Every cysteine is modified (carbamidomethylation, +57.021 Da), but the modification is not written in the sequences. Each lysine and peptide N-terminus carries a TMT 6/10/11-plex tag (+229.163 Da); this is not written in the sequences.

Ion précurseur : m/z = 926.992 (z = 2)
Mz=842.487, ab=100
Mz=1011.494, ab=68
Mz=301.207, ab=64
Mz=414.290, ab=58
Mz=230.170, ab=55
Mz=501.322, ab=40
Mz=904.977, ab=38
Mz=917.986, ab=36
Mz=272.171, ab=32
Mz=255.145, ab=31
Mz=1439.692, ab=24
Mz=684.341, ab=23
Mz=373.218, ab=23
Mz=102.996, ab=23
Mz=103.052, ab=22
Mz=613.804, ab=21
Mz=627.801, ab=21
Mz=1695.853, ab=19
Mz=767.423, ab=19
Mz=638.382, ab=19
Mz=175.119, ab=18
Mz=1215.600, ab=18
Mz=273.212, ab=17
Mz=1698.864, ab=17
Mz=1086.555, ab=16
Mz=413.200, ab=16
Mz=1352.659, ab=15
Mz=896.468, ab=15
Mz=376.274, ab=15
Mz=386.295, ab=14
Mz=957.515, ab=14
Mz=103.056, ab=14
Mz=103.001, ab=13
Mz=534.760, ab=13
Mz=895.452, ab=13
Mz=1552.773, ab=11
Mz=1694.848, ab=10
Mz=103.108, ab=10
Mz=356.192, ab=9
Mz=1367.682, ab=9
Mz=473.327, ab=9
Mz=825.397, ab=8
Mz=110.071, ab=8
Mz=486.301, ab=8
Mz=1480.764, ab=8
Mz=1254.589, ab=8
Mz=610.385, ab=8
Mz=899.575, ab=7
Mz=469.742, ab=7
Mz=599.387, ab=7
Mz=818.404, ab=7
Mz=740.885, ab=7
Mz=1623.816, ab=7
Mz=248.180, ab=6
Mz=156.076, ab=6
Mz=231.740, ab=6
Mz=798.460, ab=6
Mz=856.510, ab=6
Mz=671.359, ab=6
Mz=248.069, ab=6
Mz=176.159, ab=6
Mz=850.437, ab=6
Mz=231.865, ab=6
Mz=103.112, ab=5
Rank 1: ALSHEEDGWLLTPR 0.99
Matched intensity: 72%
Organism: Oceanidesulfovibrio marinus
Peptide ends: one end was not made by the enzyme
Residues whose order the peaks leave open: none
Fragment annotation:
110.071 Imm-H
175.119 y1
230.170 cleaved tag
255.145 y2-NH3
272.171 y2
273.212 a1
301.207 b1
356.192 y3-NH3
373.218 y3
386.295 a2
414.290 b2
473.327 a3
486.301 y4
501.322 b3
534.760 b8²⁺
599.387 y5
610.385 a4
627.801 b9²⁺
638.382 b4
684.341 b10²⁺
740.885 b11²⁺
767.423 b5
842.487 y7
896.468 b6
917.986 precursor-H2O²⁺
957.515 y8
1011.494 b7
1086.555 y9
1215.600 y10
1254.589 b9
1352.659 y11
1367.682 b10
1439.692 y12
1480.764 b11
1552.773 y13

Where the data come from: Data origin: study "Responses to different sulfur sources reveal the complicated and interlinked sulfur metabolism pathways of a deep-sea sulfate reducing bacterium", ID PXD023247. Derived from Oceanidesulfovibrio marinus. The sample: run type: fraction series; strain: CS1; material: cells. Protein digestion was performed with trypsin. MS instrument: Q Exactive Plus | fragmentation: HCD.